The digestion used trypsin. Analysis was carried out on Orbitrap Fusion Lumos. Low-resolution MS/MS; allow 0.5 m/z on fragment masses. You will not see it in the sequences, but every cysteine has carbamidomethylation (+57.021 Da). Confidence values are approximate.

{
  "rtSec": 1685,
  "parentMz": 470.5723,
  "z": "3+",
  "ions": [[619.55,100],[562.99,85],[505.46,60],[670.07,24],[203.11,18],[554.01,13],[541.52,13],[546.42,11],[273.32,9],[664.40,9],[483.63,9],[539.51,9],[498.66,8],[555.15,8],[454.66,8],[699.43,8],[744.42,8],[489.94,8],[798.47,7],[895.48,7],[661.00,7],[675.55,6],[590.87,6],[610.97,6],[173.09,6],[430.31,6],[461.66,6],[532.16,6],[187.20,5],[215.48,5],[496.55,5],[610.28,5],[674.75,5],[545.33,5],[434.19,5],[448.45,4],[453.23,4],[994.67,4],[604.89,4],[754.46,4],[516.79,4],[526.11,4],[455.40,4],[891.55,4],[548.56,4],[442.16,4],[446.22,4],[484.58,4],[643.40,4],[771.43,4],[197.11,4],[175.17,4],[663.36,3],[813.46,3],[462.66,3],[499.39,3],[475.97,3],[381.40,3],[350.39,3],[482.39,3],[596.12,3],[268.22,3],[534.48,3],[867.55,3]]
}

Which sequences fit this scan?
1. ATLDTFTDDRVR: 0.99

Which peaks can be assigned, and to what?
619.55: y10(2+); 562.99: y9(2+); 505.46: y8(2+); 670.07: y11(2+); 554.01: y9-18(2+); 273.32: y4(2+); 454.66: y7(2+); 173.09: b2; 430.31: y3; 545.33: y4; 175.17: y1; 381.40: y6(2+)

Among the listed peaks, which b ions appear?
b2.

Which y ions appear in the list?
y1, y3, y4, y6, y7, y8, y9, y10 and y11.

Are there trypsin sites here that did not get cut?
The enzyme failed to cut after R10, giving a count of 1.

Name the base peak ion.
Assignment for m/z 619.55: y10(2+), i.e. the last 10 residues (LDTFTDDRVR), charge 2+.